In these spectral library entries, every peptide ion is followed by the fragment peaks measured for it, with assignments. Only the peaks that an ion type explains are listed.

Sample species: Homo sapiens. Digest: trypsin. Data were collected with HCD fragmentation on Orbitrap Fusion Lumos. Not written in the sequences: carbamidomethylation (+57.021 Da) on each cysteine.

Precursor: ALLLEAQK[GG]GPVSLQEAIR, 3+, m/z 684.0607
157.1332 : 38.94% (a2),
175.1186 : 18.76% (y1),
185.1282 : 40.88% (b2),
227.1757 : 21.97% (internal LL),
298.2126 : 53.78% (b3),
359.2361 : 13.61% (y3),
427.2538 : 15.50% (internal LLEA),
616.3395 : 34.67% (y5),
656.3741 : 39.23% (y11^2),
711.4001 : 26.99% (y12-18^2),
711.8893 : 15.71% (y12-17^2),
729.4281 : 23.29% (y6),
755.9125 : 20.52% (y13^2),
811.9354 : 14.43% (y14-17^2),
816.4591 : 78.78% (y7),
820.4403 : 18.63% (y14^2),
876.9890 : 20.48% (y15^2),
877.4908 : 39.39% (y15^2+i),
1012.5839 : 43.76% (y9),
1069.5980 : 100.00% (y10)
Probability correct: 99%